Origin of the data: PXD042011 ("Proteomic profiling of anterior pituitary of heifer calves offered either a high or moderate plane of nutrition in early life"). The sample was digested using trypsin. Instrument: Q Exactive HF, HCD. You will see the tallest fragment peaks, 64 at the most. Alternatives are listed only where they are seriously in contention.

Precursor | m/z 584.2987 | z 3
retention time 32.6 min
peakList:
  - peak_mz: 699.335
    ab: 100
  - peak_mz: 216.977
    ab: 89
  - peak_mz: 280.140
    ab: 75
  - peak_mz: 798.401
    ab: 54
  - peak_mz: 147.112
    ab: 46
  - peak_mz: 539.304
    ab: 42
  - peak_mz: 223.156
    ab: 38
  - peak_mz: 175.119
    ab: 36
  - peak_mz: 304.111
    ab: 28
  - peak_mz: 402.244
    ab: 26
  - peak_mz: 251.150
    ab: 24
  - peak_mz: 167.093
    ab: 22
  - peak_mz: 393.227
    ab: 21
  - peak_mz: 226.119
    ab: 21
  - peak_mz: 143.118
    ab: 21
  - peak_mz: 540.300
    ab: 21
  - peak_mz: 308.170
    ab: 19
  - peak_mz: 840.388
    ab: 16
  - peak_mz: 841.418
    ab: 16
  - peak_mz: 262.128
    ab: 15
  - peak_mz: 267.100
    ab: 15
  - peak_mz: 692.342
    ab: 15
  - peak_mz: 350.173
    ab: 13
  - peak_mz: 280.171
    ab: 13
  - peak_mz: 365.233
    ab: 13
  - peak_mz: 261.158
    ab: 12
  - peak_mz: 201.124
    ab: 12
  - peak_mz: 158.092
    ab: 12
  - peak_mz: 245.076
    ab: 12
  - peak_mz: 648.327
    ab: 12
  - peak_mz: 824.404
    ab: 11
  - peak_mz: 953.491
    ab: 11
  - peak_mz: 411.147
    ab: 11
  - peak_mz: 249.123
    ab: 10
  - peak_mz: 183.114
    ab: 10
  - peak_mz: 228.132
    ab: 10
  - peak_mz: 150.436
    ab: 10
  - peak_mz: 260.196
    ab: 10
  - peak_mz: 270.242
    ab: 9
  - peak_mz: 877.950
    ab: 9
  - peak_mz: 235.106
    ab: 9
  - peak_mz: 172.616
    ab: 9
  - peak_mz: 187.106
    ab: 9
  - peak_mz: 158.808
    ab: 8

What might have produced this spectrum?
AAHIFNEGLVC[+57.0215]HQVR
Estimated confidence: 99%

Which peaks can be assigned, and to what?
158.092 -> y1-NH3, 175.119 -> y1, 223.156 -> int(HI-CO), 228.132 -> int(QV), 251.150 -> int(HI), 261.158 -> int(IF), 262.128 -> b3-H2O, 280.140 -> b3, 350.173 -> y5++, 393.227 -> b4, 402.244 -> y3, 539.304 -> y4, 540.300 -> b5, 699.335 -> y5, 798.401 -> y6, 840.388 -> b8, 953.491 -> b9

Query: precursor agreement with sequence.
Against the calculated m/z of 584.2984, the error is +0.5 ppm.

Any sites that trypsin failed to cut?
Zero missed sites.

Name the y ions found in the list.
y1, y3, y4, y5 and y6.

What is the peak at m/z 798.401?
It is y6 at m/z 798.401: the last 6 residues (VCHQVR), charge 1+.